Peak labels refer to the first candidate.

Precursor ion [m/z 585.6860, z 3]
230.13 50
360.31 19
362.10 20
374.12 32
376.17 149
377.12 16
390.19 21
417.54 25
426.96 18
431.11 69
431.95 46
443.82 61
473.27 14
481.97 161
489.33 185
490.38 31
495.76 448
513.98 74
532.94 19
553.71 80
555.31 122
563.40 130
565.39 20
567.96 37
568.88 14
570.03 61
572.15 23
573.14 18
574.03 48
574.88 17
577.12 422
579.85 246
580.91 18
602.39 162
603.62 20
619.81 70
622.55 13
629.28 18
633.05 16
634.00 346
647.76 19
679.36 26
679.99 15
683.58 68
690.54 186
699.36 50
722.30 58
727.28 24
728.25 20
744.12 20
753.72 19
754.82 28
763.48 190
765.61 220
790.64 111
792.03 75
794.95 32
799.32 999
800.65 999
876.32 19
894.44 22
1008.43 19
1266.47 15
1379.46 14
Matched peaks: a(1) 362.10; y(1) 376.17; y(1) M+1 377.12; b(1) 390.19; y(2) 489.33; y(2) M+1 490.38; b(4)(2+) 495.76; b(5)(2+) 577.12; p-H2O(3+) 579.85; y(3) 602.39; b(6)(2+) 634.00; y(7)(2+) 683.58; b(7)(2+) 690.54; y(4) 765.61; y(5) 894.44
Ranked matches:
* [+229.1629]-C[+57.0215]K[+229.1629]NEYLIK[+229.1629] [99%]
PTMs: a TMT 6/10/11-plex tag on the N-terminus, carbamidomethylation on C1, a TMT 6/10/11-plex tag on K2 and a TMT 6/10/11-plex tag on K8
Mass error: -0.4 ppm
Share of listed intensity explained: 38%
Cleavages seen: 6 of 7
Protein: Protein BZZ1 (BZZ1, P38822)
Precursor neutral mass: 1754.036 Da
Stretches of unproven order: K2-N3

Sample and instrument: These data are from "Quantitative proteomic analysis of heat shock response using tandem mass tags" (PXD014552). The analysed material came from Saccharomyces cerevisiae. Conditions of this sample: run type: fraction series; method: TMT 2-plex, multinotch SPS-MS3, Orbitrap Fusion; fraction: fraction 3. Low-resolution MS/MS; allow 0.5 m/z on fragment masses.